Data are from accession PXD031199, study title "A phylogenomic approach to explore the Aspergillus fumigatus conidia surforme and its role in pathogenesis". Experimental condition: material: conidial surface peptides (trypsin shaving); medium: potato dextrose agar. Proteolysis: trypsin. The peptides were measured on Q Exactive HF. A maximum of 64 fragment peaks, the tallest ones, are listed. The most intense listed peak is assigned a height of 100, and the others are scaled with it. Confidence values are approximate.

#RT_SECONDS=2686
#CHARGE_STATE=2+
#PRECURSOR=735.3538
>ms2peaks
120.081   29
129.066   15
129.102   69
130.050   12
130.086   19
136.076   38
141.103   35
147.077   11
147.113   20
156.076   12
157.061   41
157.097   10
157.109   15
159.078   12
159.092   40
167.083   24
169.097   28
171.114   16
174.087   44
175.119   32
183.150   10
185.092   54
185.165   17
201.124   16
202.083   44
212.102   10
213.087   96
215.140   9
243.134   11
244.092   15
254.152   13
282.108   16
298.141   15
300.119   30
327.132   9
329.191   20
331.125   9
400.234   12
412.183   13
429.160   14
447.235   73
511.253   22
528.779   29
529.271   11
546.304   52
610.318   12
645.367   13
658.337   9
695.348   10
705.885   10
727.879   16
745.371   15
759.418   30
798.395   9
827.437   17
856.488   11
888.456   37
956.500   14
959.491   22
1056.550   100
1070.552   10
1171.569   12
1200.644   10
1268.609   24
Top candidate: NSPDPAENVVGGWK (prob. 99%)
Modified residues: none | Monoisotopic mass: 1468.6947 Da | Bonds covered: 10 of 13 | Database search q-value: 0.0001 | Termini: one end was not made by the enzyme | Order not fixed by the main ion series: N1-S2, G11-W13
Explained peaks: 129.102 y1-H2O+ | 130.086 y1-NH3+ | 147.113 y1+ | 159.092 imm. W | 174.087 a2+ | 202.083 b2+ | 282.108 b3-NH3+ | 298.141 int(PAE) | 300.119 int(SPD) | 412.183 int(PAEN) | 447.235 y4+ | 511.253 int(PAENV) | 528.779 y10++ | 529.271 y5-NH3+ | 546.304 y5+ | 610.318 int(PAENVV) | 645.367 y6+ | 759.418 y7+ | 888.456 y8+ | 959.491 y9+ | 1056.550 y10+ | 1171.569 y11+ | 1268.609 y12+